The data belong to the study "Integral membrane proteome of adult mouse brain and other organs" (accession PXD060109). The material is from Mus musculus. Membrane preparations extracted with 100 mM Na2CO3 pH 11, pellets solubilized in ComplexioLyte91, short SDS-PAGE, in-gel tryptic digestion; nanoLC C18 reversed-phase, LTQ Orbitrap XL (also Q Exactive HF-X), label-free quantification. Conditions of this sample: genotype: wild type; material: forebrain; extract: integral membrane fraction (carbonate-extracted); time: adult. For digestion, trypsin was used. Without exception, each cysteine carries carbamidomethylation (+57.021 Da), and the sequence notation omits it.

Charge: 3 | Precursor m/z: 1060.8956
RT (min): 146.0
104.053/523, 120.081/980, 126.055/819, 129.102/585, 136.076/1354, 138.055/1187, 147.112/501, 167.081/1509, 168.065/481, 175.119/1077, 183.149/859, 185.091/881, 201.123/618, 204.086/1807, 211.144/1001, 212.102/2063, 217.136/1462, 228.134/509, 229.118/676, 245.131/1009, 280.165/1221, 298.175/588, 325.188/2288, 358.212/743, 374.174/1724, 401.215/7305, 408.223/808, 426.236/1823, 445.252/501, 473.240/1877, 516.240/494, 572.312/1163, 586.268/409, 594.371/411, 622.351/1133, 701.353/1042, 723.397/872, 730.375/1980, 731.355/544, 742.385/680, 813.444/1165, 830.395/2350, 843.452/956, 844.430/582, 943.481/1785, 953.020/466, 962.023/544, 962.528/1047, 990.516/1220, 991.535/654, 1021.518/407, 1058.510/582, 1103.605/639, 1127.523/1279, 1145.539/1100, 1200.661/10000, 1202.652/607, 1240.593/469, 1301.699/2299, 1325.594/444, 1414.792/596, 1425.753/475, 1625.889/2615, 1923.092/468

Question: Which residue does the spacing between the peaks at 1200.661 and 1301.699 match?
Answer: Delta = 101.038; match: threonine (T) (residue mass 101.048).

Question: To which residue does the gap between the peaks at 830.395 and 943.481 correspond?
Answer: The distance between the peaks is 113.086, which fits the residue mass of leucine or isoleucine (L/I), 113.084.

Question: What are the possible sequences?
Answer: MIEVVEEIDSIPSLPNLTPLFITIDPER, very high

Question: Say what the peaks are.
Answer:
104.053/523 Imm-M, 120.081/980 Imm-F, 126.055/819 none, 129.102/585 none, 136.076/1354 none, 138.055/1187 none, 147.112/501 none, 167.081/1509 int. PS-H2O, 168.065/481 none, 175.119/1077 y1, 183.149/859 int. IP-CO, 185.091/881 int. PS, 201.123/618 int. SI, 204.086/1807 none, 211.144/1001 int. IP, 212.102/2063 int. PN, 217.136/1462 a2, 228.134/509 int. NL, 229.118/676 int. EV, 245.131/1009 b2, 280.165/1221 int. SIP-H2O, 298.175/588 int. SIP, 325.188/2288 int. LPN, 358.212/743 int. PLF, 374.174/1724 b3, 401.215/7305 y3, 408.223/808 none, 426.236/1823 int. PNLT, 445.252/501 none, 473.240/1877 b4, 516.240/494 y4, 572.312/1163 b5, 586.268/409 none, 594.371/411 none, 622.351/1133 int. PSLPNL, 701.353/1042 b6, 723.397/872 none, 730.375/1980 y6, 731.355/544 none, 742.385/680 none, 813.444/1165 y14++, 830.395/2350 b7, 843.452/956 y7, 844.430/582 none, 943.481/1785 b8, 953.020/466 y17-H2O++, 962.023/544 y17++, 962.528/1047 y17++ 13C, 990.516/1220 y8, 991.535/654 none, 1021.518/407 none, 1058.510/582 b9, 1103.605/639 y9, 1127.523/1279 b10-H2O, 1145.539/1100 b10, 1200.661/10000 y10, 1202.652/607 none, 1240.593/469 none, 1301.699/2299 y11, 1325.594/444 none, 1414.792/596 y12, 1425.753/475 none, 1625.889/2615 y14, 1923.092/468 none